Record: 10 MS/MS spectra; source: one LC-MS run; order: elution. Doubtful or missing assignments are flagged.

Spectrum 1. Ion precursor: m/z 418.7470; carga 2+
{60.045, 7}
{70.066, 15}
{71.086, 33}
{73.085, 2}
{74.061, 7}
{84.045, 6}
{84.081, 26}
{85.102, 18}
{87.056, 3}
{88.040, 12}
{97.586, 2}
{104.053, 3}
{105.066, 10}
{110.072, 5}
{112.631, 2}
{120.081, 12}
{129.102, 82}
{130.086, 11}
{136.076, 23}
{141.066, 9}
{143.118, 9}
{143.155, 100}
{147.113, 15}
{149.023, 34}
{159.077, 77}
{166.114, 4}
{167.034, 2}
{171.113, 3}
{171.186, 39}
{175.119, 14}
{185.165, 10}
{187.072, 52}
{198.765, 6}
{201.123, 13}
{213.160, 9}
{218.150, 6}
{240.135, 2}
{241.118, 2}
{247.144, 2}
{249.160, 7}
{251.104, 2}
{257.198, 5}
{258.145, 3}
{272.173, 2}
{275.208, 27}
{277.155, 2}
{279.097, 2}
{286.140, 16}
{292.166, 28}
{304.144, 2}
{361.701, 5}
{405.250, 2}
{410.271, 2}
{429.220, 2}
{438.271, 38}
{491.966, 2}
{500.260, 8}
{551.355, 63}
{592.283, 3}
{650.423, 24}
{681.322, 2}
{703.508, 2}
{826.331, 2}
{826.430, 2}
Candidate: DAVLYKK, probability 99%
Mass error: -1.1 ppm
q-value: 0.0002
Neutral mass: 835.479 Da
Annotation: y1-H2O at 129.102, a2 at 159.077, y4 at 551.355, b2 at 187.072, y3 at 438.271, y2 at 275.208, imm K-NH3 at 84.081, y5 at 650.423, imm Y at 136.076, b3 at 286.140, y1 at 147.113, a1 at 88.040, y1-NH3 at 130.086, y2-H2O at 257.198, a3 at 258.145, internal-LYK at 405.250

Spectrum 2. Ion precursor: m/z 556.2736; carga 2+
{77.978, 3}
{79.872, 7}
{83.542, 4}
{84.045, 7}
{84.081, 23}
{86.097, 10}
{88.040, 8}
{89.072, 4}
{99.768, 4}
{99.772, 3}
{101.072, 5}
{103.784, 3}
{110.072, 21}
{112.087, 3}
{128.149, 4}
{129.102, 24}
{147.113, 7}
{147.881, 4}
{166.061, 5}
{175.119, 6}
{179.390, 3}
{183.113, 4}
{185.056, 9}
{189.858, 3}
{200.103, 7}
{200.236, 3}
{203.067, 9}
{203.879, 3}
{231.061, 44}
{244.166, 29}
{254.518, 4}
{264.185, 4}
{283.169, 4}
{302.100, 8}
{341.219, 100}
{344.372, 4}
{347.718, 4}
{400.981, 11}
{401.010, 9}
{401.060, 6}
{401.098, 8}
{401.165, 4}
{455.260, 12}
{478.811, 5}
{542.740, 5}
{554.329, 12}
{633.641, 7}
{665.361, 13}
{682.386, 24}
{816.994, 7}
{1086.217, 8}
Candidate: DDAQQVNPPK, probability 99%
Mass error: +1.9 ppm
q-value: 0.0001
Neutral mass: 1110.533 Da
Annotation: y3 at 341.219, b2 at 231.061, y2 at 244.166, y1-H2O at 129.102, y6 at 682.386, imm K-NH3 at 84.081, y6-NH3 at 665.361, y4 at 455.260, y5 at 554.329, a2 at 203.067, b3 at 302.100, a1 at 88.040, imm Q-NH3 at 84.045, y1 at 147.113, internal-AQ at 200.103, imm Q at 101.072

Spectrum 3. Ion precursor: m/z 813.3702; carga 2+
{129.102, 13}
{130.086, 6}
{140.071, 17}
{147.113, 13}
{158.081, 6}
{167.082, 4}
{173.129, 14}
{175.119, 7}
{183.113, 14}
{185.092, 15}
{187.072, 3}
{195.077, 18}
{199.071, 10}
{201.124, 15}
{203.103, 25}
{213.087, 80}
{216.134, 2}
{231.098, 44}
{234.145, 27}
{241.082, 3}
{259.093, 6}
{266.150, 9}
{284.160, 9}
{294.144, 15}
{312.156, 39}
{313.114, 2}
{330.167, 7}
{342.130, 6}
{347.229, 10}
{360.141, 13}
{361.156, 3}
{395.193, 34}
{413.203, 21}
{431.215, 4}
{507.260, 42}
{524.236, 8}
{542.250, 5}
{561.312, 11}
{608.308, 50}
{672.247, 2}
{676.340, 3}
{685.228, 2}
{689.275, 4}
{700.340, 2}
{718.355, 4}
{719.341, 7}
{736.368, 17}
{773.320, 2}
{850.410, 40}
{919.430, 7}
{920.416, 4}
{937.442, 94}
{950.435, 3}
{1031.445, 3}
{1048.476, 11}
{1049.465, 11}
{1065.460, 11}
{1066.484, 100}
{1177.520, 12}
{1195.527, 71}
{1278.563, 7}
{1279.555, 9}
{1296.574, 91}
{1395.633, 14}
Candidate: ETVTEESNQTC[+57.0215]LSK, probability 99%
Mass error: +0.5 ppm
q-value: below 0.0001
Neutral mass: 1624.726 Da
Annotation: y9 at 1066.484, y8 at 937.442, y11 at 1296.574, b2-H2O at 213.087, y10 at 1195.527, y5 at 608.308, b2 at 231.098, y4 at 507.260, y7 at 850.410, b3-H2O at 312.156, y2 at 234.145, a2 at 203.103, b4-H2O at 413.203, y6 at 736.368, internal-TV at 201.124, y12 at 1395.633, internal-TV-CO at 173.129, internal-TV-H2O at 183.113, y1 at 147.113, y1-H2O at 129.102, internal-TEE at 360.141, y10-H2O at 1177.520, y9-H2O at 1048.476, y9-NH3 at 1049.465, y3 at 347.229, y11-NH3 at 1279.555, y6-NH3 at 719.341, b3 at 330.167, y11-H2O at 1278.563, y8-H2O at 919.430, internal-EE at 259.093, y1-NH3 at 130.086, internal-TEE-H2O at 342.130, b5-H2O at 542.250, b4 at 431.215, y8-NH3 at 920.416, y6-H2O at 718.355, internal-EE-H2O at 241.082, internal-C[+57.0215]LS at 361.156, y2-H2O at 216.134

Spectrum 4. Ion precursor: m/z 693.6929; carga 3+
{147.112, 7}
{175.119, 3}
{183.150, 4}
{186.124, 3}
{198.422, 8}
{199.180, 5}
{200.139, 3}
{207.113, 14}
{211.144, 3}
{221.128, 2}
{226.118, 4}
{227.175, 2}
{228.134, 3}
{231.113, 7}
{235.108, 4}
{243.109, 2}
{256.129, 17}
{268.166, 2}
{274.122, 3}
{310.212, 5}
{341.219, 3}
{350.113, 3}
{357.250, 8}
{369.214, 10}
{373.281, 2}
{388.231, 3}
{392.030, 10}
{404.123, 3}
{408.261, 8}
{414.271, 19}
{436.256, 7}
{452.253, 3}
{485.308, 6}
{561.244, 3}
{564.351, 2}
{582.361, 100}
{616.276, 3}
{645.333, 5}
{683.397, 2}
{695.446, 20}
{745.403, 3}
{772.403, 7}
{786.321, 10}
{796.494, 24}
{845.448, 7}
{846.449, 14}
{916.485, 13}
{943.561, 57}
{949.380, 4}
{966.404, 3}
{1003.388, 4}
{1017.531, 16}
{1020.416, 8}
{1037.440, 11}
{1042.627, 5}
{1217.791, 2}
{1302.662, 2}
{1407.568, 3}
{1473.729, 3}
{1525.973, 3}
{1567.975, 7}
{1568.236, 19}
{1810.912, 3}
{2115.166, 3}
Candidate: AYQNFNGGNAVFTLPAGPIK, probability 99%
Mass error: -0.8 ppm
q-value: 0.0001
Neutral mass: 2078.057 Da
Annotation: y6 at 582.361, y9 at 943.561, y8 at 796.494, y7 at 695.446, y4 at 414.271, a2 at 207.113, b10 at 1037.440, y3 at 357.250, b10-NH3 at 1020.416, internal-PAGPI at 436.256, y1 at 147.112, y5 at 485.308, y10 at 1042.627, internal-PAG at 226.118, internal-LP-CO at 183.150, b2 at 235.108, b9-NH3 at 949.380, b9 at 966.404, internal-LP at 211.144, internal-QN at 243.109, internal-GPI at 268.166

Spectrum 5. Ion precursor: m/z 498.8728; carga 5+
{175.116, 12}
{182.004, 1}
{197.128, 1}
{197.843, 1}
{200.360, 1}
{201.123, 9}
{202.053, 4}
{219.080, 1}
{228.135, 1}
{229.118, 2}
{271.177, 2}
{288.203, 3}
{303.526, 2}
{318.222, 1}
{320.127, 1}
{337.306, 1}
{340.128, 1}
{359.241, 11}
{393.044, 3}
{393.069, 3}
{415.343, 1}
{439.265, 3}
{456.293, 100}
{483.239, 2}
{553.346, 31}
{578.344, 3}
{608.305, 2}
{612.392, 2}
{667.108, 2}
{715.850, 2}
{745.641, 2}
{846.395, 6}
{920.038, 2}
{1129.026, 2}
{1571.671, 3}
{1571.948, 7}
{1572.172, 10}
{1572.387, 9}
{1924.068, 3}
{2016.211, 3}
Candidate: AM[+15.9949]TKFNHFLGKFDLTGIPPALR, probability 90%
Mass error: +0.9 ppm
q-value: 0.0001
Neutral mass: 2489.328 Da
Annotation: y4 at 456.293, y5 at 553.346, y3 at 359.241, internal-DL-CO at 201.123, b7 at 846.395, y4-NH3 at 439.265, y2 at 288.203, internal-DL at 229.118, y2-NH3 at 271.177, b2 at 219.080, b3 at 320.127

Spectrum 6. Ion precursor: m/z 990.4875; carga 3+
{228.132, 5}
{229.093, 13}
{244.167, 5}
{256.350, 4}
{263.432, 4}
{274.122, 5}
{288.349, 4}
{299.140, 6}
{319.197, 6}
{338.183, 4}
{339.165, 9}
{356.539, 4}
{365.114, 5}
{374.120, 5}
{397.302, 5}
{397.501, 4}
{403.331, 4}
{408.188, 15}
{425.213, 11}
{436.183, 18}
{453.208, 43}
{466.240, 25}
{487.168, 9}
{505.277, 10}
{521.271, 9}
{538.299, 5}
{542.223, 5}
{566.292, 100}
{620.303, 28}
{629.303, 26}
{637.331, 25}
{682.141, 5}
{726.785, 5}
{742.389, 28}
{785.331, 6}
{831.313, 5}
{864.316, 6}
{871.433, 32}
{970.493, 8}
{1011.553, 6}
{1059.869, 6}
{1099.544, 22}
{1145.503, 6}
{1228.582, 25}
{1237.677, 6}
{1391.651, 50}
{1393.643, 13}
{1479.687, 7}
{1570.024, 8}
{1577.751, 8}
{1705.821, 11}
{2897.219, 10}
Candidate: [-17.0265]-QLNNLALLC[+57.0215]QNQGKYEEVELYYQR, probability 99%
Mass error: +0.6 ppm
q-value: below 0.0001
Neutral mass: 2968.441 Da
Annotation: b5 at 566.292, y10 at 1391.651, b4 at 453.208, y6 at 871.433, y5 at 742.389, b6-NH3 at 620.303, y4 at 629.303, y3 at 466.240, b6 at 637.331, y9 at 1228.582, y8 at 1099.544, b4-NH3 at 436.183, internal-NN at 229.093, a4 at 425.213, b3 at 339.165, y7 at 970.493, a5 at 538.299, internal-LN at 228.132, internal-LC[+57.0215] at 274.122

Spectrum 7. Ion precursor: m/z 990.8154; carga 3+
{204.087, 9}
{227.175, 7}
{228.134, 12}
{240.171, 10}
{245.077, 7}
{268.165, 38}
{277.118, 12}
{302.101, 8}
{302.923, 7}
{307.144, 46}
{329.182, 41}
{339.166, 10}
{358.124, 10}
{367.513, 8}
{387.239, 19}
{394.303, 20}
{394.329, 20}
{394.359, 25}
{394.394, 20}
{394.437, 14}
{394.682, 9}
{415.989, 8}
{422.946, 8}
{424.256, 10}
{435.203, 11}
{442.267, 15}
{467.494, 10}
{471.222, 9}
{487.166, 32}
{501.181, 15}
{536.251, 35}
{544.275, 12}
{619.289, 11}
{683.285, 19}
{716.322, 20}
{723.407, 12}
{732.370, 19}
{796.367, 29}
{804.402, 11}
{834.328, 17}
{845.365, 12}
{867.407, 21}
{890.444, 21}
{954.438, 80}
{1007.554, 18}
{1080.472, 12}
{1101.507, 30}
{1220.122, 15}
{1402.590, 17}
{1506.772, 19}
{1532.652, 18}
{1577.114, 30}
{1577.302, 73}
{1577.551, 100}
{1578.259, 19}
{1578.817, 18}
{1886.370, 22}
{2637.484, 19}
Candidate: INTLLANGEVPGLFEGDEFSALM[+15.9949]TQC[+57.0215]K, probability 90%
Mass error: +3.1 ppm
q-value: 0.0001
Neutral mass: 2969.424 Da
Annotation: y8 at 954.438, y2 at 307.144, b3 at 329.182, internal-PGL at 268.165, y4 at 536.251, y9 at 1101.507, y6 at 796.367, y8-CH4SO at 890.444, y7 at 867.407, y5 at 683.285, y6-CH4SO at 732.370, b10-H2O at 1007.554, y12 at 1402.590, b4 at 442.267, b2 at 228.134, internal-PGLFE at 544.275, b7-NH3 at 723.407, y3 at 435.203, y5-CH4SO at 619.289, b4-H2O at 424.256, internal-EGD at 302.101

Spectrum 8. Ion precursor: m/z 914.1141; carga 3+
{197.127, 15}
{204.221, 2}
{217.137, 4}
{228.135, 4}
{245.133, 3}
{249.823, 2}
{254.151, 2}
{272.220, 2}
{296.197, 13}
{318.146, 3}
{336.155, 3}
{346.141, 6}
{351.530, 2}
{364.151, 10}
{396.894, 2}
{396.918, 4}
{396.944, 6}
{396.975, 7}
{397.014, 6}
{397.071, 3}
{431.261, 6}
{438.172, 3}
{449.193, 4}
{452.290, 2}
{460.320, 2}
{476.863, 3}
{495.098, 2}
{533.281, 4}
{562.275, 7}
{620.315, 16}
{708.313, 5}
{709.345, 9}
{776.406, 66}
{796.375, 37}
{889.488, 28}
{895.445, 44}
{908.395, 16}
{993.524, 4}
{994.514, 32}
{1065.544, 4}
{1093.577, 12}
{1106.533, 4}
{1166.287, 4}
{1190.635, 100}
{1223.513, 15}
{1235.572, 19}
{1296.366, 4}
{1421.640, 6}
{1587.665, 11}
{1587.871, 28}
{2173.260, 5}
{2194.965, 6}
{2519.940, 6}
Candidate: LVDPHGGMLDAEWEPVVVSFINC[+57.0215]R, probability 90%
Mass error: +2.0 ppm
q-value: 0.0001
Neutral mass: 2739.320 Da
Annotation: y10 at 1190.635, y7 at 895.445, y6 at 796.375, y8 at 994.514, b12 at 1235.572, internal-PV at 197.127, internal-PVV at 296.197, y9 at 1093.577, y5 at 709.345, y4 at 562.275, b13 at 1421.640, b11 at 1106.533, internal-ML-CO at 217.137, internal-IN at 228.135, y3 at 449.193, internal-ML at 245.133

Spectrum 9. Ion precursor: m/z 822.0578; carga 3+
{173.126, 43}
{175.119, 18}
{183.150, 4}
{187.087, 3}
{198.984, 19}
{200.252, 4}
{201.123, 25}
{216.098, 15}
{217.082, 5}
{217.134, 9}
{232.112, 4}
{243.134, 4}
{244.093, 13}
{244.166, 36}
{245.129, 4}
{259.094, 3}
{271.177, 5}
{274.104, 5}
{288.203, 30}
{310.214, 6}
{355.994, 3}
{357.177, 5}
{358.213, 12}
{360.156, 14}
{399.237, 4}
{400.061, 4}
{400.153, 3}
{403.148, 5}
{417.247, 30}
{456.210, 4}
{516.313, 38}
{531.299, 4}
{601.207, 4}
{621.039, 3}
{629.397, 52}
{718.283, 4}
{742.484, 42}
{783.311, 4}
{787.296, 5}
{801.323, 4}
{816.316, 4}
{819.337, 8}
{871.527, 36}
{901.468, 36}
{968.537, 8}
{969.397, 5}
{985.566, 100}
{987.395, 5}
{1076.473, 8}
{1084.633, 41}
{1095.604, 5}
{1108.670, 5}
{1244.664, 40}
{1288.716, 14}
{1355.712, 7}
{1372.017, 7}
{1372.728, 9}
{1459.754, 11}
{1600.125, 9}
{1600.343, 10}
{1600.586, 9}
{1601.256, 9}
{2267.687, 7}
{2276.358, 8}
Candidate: SLSGEEDTWSQC[+57.0215]VNELLVELR, probability 99%
Mass error: -2.9 ppm
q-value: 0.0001
Neutral mass: 2463.152 Da
Annotation: y8 at 985.566, y5 at 629.397, a2 at 173.126, y6 at 742.484, y9 at 1084.633, y10 at 1244.664, y4 at 516.313, y7 at 871.527, y3 at 417.247, y2 at 288.203, b2 at 201.123, y1 at 175.119, internal-SQ at 216.098, internal-NE at 244.093, y12 at 1459.754, y11 at 1372.728, b8 at 819.337, y8-NH3 at 968.537, y11-NH3 at 1355.712, internal-NEL at 357.177, b9-H2O at 987.395, internal-DT at 217.082, internal-SGEE at 403.148, internal-SGE at 274.104, y2-NH3 at 271.177, b7 at 718.283, y3-H2O at 399.237, b8-H2O at 801.323, b5-H2O at 456.210, internal-EL at 243.134, internal-EE at 259.094

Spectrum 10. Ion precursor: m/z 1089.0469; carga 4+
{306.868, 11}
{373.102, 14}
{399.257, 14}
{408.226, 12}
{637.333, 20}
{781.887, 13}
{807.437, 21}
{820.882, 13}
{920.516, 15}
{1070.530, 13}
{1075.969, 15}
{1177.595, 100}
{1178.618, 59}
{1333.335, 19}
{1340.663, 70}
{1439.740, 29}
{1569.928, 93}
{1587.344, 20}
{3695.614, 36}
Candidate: GGKNTHFVTQWVNYADNNILPSVATWVYPC[+57.0215]LGITQFNK, probability 60%
Neutral mass: 4352.158 Da
Annotation: y10 at 1177.595, y11 at 1340.663, y12 at 1439.740, y7 at 807.437, y5 at 637.333, y8 at 920.516, b10 at 1070.530, y3 at 408.226

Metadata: Organism(s): Schistosoma mansoni. Sample details: material: esophageal fragment; time: adult, 45 days after mouse infection. Proteins were proteolysed with trypsin.